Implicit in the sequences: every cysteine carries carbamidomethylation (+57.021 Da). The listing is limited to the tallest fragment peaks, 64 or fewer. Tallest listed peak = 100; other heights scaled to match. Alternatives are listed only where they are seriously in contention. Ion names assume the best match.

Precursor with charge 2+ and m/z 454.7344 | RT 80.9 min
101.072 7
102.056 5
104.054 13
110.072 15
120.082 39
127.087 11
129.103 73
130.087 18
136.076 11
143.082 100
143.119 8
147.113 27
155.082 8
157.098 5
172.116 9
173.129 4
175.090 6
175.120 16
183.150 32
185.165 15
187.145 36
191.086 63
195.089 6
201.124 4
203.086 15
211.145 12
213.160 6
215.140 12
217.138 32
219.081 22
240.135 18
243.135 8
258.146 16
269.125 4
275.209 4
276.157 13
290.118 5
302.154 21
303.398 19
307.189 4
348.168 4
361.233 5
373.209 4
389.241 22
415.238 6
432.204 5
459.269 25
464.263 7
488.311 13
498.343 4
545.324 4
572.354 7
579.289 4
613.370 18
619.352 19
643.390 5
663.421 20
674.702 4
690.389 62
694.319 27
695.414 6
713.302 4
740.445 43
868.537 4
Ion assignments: {"147.113": "y1", "276.157": "y2", "389.241": "y3", "488.311": "y4", "619.352": "y5", "690.389": "y6", "219.081": "b2", "290.118": "b3", "129.103": "y1-H2O", "130.087": "y1-NH3", "258.146": "y2-H2O", "191.086": "a2", "302.154": "int AMV", "415.238": "int AMVL", "102.056": "E immonium", "104.054": "M immonium"}
Peptide: SMAMVLEK
Conf.: high, 99%
Mods: none
Theoretical neutral mass: 907.4507 Da
Observed mass: 907.454 Da
Order not fixed by the main ion series: S1-M2

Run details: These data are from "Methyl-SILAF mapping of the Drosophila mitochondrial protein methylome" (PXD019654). Organism: Drosophila melanogaster. Cleaved with trypsin. Fragmentation by HCD.